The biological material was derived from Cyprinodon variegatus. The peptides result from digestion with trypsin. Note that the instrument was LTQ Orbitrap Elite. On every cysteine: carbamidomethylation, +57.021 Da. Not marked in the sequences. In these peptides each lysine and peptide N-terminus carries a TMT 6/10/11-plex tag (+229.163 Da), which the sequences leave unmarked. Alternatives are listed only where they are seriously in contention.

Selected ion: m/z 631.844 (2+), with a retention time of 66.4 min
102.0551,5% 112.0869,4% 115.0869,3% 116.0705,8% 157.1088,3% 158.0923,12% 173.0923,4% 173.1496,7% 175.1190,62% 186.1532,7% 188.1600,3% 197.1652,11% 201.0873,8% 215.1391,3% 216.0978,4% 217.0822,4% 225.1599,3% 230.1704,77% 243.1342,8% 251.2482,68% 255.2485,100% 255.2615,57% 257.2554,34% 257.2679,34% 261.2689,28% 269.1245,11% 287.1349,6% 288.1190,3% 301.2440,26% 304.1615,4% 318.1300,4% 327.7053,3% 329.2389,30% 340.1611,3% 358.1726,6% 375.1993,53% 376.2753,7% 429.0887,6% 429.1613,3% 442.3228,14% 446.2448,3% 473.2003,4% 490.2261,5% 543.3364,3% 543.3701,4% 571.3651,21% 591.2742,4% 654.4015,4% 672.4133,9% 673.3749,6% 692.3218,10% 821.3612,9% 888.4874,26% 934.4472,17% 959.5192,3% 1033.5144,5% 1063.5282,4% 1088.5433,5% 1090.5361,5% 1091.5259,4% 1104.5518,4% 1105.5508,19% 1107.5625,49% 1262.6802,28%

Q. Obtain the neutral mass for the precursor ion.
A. By the relation M = (m/z − 1.00728) × 2, M is 1261.673 Da.

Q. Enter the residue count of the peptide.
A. Its length is 9 residues.

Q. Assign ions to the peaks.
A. [(102.0551, "immonium E"), (112.0869, "immonium R-17"), (157.1088, "y1-18"), (158.0923, "y1-17"), (175.1190, "y1"), (230.1704, "cleaved tag"), (287.1349, "y2-17"), (288.1190, "internal-TDA"), (301.2440, "a1"), (304.1615, "y2"), (318.1300, "internal-TTD"), (329.2389, "b1"), (358.1726, "y3-17"), (375.1993, "y3"), (442.3228, "b2"), (473.2003, "y4-17"), (490.2261, "y4"), (543.3701, "a3"), (571.3651, "b3"), (591.2742, "y5"), (654.4015, "b4-18"), (672.4133, "b4"), (692.3218, "y6"), (821.3612, "y7"), (888.4874, "b6"), (934.4472, "y8"), (959.5192, "b7"), (1262.6802, "prec")]

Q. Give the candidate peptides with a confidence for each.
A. {"VIETTDAER": "99%"}

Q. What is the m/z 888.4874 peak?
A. That peak, m/z 888.4874, is b6: the first 6 residues (VIETTD), charge 1+.

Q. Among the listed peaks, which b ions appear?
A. b1, b2, b3, b4, b6 and b7.

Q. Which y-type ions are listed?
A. y1, y2, y3, y4, y5, y6, y7 and y8.

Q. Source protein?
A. Phosphoacetylglucosamine mutase (A0A3Q2CJQ5), residues 464 to 472.